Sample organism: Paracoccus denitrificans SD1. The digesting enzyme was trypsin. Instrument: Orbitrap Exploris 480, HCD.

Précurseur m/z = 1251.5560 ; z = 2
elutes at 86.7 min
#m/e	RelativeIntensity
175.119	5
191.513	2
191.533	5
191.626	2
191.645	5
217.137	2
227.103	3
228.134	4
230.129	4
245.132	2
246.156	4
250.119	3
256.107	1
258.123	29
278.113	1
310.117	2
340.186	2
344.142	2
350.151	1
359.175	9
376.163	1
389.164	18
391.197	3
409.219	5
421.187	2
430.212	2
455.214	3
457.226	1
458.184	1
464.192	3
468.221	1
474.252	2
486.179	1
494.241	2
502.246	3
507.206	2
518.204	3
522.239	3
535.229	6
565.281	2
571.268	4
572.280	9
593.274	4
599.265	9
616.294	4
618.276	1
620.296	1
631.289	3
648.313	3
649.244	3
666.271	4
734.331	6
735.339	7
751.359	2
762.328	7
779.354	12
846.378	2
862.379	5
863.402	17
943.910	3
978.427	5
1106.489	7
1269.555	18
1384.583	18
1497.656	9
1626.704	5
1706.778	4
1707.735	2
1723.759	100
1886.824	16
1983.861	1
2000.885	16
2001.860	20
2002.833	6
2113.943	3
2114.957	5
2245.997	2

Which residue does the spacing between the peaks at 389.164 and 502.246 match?
The gap comes to 113.082. The residue that fits is leucine or isoleucine (L/I), residue mass 113.084.

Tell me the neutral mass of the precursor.
Neutral mass: 2501.097 Da; formula: (m/z − 1.00728) × 2.

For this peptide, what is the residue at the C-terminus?
Arginine (R)

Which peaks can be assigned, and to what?
  175.119 y1
  246.156 y2
  409.219 y3
  572.280 y4
  735.339 y5
  863.402 y6
  978.427 y7
  1106.489 y8
  1269.555 y9
  1384.583 y10
  1497.656 y11
  1626.704 y12
  1723.759 y13
  862.379 y13^2
  1886.824 y14
  943.910 y14^2
  2000.885 y15
  2113.943 y16
  258.123 b2
  389.164 b3
  502.246 b4
  616.294 b5
  779.354 b6
  846.378 y6-NH3
  1983.861 y15-NH3
  599.265 b5-NH3
  762.328 b6-NH3
  230.129 a2
  474.252 a4
  751.359 a6
  217.137 int ML-CO
  227.103 int PE
  228.134 int LN
  245.132 int ML
  250.119 int NY-CO
  278.113 int NY
  340.186 int PEI
  359.175 int MLN
  391.197 int LNY
  430.212 int AMLN
  455.214 int PEID
  522.239 int MLNY
  618.276 int PEIDY
  2114.957 y16 iso1

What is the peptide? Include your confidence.
WAMLNYPEIDYQDQYYYAR
Chance of being right: 0.99

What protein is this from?
Iron-regulated ABC transporter membrane component SufB (Pden_3964, A1B936), residues 83 to 101.

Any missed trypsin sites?
The peptide contains none.